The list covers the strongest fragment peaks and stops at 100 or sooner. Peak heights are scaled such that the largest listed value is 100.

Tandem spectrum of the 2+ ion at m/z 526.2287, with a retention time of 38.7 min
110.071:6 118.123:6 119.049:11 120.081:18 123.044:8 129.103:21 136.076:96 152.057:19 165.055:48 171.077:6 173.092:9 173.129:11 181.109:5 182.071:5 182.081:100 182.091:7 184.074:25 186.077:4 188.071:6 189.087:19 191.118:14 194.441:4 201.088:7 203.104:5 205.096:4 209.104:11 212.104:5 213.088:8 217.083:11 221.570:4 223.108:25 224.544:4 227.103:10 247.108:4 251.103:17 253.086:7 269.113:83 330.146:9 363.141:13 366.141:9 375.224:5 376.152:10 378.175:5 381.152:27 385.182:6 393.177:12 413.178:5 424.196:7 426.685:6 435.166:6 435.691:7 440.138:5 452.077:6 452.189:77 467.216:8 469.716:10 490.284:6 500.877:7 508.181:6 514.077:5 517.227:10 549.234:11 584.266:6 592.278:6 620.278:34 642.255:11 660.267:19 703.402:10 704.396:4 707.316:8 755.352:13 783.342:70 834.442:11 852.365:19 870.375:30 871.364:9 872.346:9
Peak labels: 110.071 immonium H, 136.076 immonium Y, 181.109 int HA-CO, 182.081 y1, 209.104 int HA, 251.103 y2-H2O, 269.113 y2, 363.141 b3-H2O, 381.152 b3, 424.196 a4, 426.685 b8-H2O^2, 435.166 b4-NH3, 435.691 b8^2, 452.189 b4, 517.227 parent-H2O^2, 620.278 b6, 755.352 a7, 783.342 b7, 852.365 b8-H2O, 870.375 b8
Hits:
1. NEHAPAYSY, probability 99%
Modified residues: none; Bonds covered: 5 of 8; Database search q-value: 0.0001; Species: Homo sapiens; Stretches of unproven order: N1-H3, P5-A6

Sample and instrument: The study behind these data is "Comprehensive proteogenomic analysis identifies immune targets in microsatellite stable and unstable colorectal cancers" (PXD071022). The sample was prepared from Homo sapiens. Experimental condition: material: primary tumor tissue (sigmoid colon); clinical group: colon adenocarcinoma; extract: HLA class I peptides (W6/32 immunoprecipitation). The peptides went into the measurement without being digested by a protease. Instrument: Orbitrap Ascend.